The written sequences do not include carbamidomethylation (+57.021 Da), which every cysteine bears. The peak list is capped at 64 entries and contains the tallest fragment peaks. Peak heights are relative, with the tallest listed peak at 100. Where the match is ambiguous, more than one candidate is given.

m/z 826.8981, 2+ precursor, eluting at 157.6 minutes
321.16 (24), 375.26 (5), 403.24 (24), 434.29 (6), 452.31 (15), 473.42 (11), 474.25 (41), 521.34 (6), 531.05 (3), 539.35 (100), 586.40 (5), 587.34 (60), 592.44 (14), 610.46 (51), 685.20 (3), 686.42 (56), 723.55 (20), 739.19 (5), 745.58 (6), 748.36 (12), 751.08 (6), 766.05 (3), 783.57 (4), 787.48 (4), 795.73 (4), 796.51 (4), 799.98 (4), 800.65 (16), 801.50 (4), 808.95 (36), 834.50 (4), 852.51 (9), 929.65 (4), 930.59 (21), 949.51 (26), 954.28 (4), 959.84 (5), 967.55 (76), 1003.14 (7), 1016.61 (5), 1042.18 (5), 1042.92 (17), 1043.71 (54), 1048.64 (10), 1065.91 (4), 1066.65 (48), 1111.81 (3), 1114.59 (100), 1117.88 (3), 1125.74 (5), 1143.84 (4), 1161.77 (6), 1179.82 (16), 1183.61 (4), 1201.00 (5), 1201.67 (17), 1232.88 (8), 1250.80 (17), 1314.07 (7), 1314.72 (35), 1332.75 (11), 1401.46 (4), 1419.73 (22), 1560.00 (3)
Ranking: {"(+43.01)-DMLALVDELASMSSK": 0.90}
Modifications: carbamylation on the N-terminus | Elemental formula: C68H117N17O26S2 | Mass error: +1.2 ppm | Protein match: NADH dehydrogenase (ahpF, P42974) | Organism: Bacillus subtilis
Assignments:
- 1114.59: b10+
- 539.35: y5+
- 967.55: y9+
- 587.34: b5+
- 686.42: b6+
- 1043.71: b9+
- 610.46: y6+
- 1066.65: y10+
- 474.25: b4+
- 1314.72: b12-H2O+
- 949.51: y9-H2O+
- 403.24: b3+
- 321.16: y3+
- 1419.73: b13+
- 930.59: b8+
- 723.55: y7+
- 1201.67: b11+
- 1250.80: y12+
- 1179.82: y11+
- 452.31: y4+
- 592.44: y6-H2O+
- 748.36: y14++
- 1332.75: b12+
- 1048.64: y10-H2O+
- 852.51: y8+
- 521.34: y5-H2O+
- 434.29: y4-H2O+
- 1161.77: y11-H2O+
- 375.26: a3+
- 1183.61: b11-H2O+
- 834.50: y8-H2O+
- 801.50: b7+
- 783.57: b7-H2O+

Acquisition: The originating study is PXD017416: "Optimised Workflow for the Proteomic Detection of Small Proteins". Species of origin: Bacillus subtilis subsp. subtilis str. 168. Sample details: strain: 168 trp+; material: cells; extract: Lys-C digest; method: LTQ Orbitrap Elite, CID. Peptides were fragmented with CID. The fragment scans are low resolution (about ±0.5 m/z).